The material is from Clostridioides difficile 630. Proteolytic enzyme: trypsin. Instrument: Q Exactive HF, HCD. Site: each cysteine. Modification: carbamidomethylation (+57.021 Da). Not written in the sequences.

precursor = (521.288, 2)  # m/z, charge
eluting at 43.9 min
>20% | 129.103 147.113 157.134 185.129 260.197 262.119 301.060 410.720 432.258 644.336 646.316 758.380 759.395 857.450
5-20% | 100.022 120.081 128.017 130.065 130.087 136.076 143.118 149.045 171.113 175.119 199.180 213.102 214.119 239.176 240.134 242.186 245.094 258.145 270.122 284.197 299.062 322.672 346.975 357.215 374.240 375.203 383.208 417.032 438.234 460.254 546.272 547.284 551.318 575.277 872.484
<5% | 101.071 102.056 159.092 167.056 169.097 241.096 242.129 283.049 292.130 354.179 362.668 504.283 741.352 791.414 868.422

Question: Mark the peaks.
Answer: [(175.119, "y1"), (432.258, "y4"), (547.284, "y5"), (644.336, "y6"), (322.672, "y6++"), (758.380, "y7"), (857.450, "y8"), (185.129, "b2"), (284.197, "b3"), (741.352, "y7-NH3"), (157.134, "a2"), (240.134, "int(SLG-H2O)"), (258.145, "int(SLG)")]

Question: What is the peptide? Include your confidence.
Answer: AIVNPDSLGR
Assignment confidence: 99%

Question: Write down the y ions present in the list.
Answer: y1, y4, y5, y6, y7 and y8.

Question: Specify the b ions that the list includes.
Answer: b2 and b3.